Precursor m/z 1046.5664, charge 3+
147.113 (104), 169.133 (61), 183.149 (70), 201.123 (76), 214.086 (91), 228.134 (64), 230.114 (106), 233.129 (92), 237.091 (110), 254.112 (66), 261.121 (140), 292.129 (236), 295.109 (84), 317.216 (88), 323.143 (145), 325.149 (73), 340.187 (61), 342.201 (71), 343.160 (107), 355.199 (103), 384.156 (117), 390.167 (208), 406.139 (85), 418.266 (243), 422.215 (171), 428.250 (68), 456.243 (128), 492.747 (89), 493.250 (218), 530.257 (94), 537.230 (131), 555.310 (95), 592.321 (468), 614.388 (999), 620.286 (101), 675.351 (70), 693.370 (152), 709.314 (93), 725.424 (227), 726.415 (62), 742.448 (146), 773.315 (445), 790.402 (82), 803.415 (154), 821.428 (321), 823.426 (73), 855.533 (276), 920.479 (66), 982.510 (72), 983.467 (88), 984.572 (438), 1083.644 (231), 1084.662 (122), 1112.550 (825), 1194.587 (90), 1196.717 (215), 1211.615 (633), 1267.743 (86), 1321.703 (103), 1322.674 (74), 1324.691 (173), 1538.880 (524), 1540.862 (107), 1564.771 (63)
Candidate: NAHVAVTQYQVLSSTPSSALVELQPVTGIK (99%)
Chemical formula: C139H229N37O45
Calculated monoisotopic mass: 3136.6768 Da
Share of listed intensity explained: 73%
Backbone bonds with an ion: 21 of 29
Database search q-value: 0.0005
From protein: Pseudouridylate synthase RPUSD4, mitochondrial (Rpusd4, G3HFJ7)
Residues: 239-268
Species: Cricetulus griseus
Observed mass: 3136.677 Da
Order taken from the database: N1-H3, S13-T15, P16-S18, P25-V26, G28-I29
Peak identities: y1 (147.113), y3 (317.216), y4 (418.266), y6 (614.388), y7 (742.448), y8 (855.533), y9 (984.572), y10 (1083.644), y11 (1196.717), y12 (1267.743), y15 (1538.880), b3 (323.143), b4 (422.215), b5 (493.250), b6 (592.321), b7 (693.370), b8 (821.428), b9++ (492.747), b10 (1112.550), b11 (1211.615), b12 (1324.691), y4-NH3++ (201.123), y7-NH3 (725.424), b7-H2O (675.351), b8-H2O (803.415), b11-NH3 (1194.587), int QV (228.134), int TQ (230.114), int QY (292.129), int LVE (342.201), int PSSA (343.160), int PVTG (355.199), int QVLS (428.250), int PSSAL (456.243), int PSSALV (555.310)

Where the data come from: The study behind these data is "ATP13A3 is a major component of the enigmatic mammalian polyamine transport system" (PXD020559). Taxonomy: Cricetulus griseus. Sample details: strain: CHO cells; material: cells; extract: membrane fraction. Digestion of the proteins employed trypsin. Instrument = Q Exactive HF. These are deconvoluted peaks, so an ion of higher charge, the precursor included, can appear at its 1+ m/z.